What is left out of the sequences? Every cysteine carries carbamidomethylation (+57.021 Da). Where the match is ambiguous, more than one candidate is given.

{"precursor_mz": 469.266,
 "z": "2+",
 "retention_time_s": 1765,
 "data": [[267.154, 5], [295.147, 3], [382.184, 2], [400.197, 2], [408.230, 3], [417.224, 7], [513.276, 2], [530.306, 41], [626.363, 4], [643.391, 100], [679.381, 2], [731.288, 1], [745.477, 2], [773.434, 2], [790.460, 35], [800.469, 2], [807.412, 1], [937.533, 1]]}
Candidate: FFLLQNR - 98%
PTMs: none
Formula: C45H68N12O10
Explained intensity: 94%
Backbone bonds with an ion: 4 of 6
Source protein: AP complex subunit sigma (AM587_10003821, W2KM23)
Residues: 17-23
Species: Phytophthora nicotianae
Stretches of unproven order: Q5-R7
Fragment assignments: 417.224 is y(3), 530.306 is y(4), 643.391 is y(5), 790.460 is y(6), 295.147 is b(2), 408.230 is b(3), 400.197 is y(3)-NH3, 513.276 is y(4)-NH3, 626.363 is y(5)-NH3, 773.434 is y(6)-NH3, 937.533 is p

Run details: The origin of the sample is Phytophthora nicotianae. Flagella and cell bodies separated, membrane proteins enriched (Mem-PER kit), SDS-PAGE gel bands trypsin-digested, C18 desalted; nanoElute C18 Aurora column, timsTOF Pro, positive DDA-PASEF, PEAKS label-free quantification. Conditions of this sample: material: zoospore flagella membrane fraction; time: zoospore stage; medium: V8 liquid medium, then 2% water agar for 7 days, zoospores released in water; extract: membrane-enriched (Mem-PER), SDS-PAGE gel band in-gel tryptic digest. The proteins were cleaved with trypsin. The instrument used was timsTOF Pro.